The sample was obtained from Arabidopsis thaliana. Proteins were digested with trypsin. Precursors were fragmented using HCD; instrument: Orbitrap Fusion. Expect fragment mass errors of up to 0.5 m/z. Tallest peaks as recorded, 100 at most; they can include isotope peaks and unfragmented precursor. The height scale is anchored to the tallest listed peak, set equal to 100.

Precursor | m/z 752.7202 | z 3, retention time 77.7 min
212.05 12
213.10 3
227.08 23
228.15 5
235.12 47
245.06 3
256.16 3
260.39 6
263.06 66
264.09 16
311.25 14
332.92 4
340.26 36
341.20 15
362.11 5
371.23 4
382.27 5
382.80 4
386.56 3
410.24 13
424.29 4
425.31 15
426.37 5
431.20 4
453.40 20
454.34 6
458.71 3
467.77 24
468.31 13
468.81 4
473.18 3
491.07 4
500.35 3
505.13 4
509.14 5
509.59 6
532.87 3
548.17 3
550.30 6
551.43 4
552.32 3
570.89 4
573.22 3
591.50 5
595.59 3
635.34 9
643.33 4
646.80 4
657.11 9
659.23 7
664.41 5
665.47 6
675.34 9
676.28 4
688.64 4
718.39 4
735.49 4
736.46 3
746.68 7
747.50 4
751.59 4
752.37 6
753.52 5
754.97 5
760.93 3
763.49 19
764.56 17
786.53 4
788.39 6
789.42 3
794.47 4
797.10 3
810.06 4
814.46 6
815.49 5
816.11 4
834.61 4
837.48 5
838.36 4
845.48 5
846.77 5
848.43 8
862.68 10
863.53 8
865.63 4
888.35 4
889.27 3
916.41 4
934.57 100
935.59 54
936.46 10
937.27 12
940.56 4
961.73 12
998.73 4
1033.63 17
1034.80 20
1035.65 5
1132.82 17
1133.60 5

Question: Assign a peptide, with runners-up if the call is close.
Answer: DFVPELIPNVVVPSDMDELK, probability 98%

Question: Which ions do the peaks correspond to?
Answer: y2 (260.39), y5 (635.34), y7 (837.48), y8 (934.57), y8++ (467.77), y9 (1033.63), y10 (1132.82), b2 (263.06), b7 (814.46), a2 (235.12), y8 isotope (935.59)

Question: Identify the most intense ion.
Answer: The ion y8 gives the peak at m/z 934.57; it corresponds to the last 8 residues (PSDMDELK), charge 1+.

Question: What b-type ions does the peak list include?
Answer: b2 and b7.

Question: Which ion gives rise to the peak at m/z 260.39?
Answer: m/z 260.39 is labelled y2, which refers to the last 2 residues (LK), charge 1+.